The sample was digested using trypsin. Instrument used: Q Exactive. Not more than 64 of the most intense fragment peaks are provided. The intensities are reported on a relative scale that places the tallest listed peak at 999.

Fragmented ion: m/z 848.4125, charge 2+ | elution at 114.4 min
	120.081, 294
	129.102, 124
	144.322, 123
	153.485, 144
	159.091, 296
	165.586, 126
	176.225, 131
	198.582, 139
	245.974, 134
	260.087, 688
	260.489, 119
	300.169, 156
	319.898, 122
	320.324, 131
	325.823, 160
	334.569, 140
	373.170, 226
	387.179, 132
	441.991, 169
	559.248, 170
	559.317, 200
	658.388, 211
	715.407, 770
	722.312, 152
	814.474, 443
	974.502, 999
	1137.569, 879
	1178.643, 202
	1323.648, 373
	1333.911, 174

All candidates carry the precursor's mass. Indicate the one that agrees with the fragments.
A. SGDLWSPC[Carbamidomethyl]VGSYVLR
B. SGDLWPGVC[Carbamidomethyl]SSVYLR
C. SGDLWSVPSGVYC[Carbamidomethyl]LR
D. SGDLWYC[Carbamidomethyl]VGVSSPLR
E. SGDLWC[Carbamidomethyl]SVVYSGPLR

Candidate D. Matches among the b and y ions: 5 for A, 5 for B, 5 for C, 11 for D and 5 for E.

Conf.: 99%
Explained peaks:
159.09,Imm-W
260.09,b3
300.17,int LW
373.17,b4
559.25,b5
559.32,y5
658.39,y6
715.41,y7
722.31,b6
814.47,y8
974.50,y9
1137.57,y10
1323.65,y11